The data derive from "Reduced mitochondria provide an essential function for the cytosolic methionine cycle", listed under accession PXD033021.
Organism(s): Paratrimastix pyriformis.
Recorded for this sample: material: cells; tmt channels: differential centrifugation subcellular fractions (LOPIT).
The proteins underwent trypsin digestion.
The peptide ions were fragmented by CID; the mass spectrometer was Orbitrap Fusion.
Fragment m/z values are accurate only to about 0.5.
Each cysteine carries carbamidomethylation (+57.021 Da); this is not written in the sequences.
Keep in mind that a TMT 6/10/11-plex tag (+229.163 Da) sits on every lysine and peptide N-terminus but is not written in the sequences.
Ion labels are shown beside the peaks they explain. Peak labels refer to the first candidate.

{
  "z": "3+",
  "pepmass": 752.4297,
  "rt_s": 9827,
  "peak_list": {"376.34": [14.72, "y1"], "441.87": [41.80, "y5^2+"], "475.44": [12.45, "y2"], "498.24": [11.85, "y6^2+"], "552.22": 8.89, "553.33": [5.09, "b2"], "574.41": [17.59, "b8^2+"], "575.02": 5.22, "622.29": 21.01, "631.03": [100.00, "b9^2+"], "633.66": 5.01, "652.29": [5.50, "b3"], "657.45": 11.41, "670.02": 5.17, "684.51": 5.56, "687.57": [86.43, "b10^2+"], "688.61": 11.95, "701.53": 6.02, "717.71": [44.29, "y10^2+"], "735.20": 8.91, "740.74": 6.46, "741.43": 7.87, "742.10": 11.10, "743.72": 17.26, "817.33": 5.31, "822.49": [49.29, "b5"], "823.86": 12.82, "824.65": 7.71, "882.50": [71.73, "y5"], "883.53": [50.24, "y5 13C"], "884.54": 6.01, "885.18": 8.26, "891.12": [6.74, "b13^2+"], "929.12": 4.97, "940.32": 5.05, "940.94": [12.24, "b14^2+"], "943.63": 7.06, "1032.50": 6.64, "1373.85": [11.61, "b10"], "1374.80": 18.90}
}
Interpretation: CYVVAPPMLLPYFVK (high, 99%)
Formula: C104[13C]8H173N19[15N]2O23S2
Precursor error: +0.4 ppm
Explained intensity: 72%
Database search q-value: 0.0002
Protein: Membrane bound O-acyl transferase family protein (PAPYR_6529, A0ABQ8UHG5)
Taxon: Paratrimastix pyriformis
Observed mass: 2254.267 Da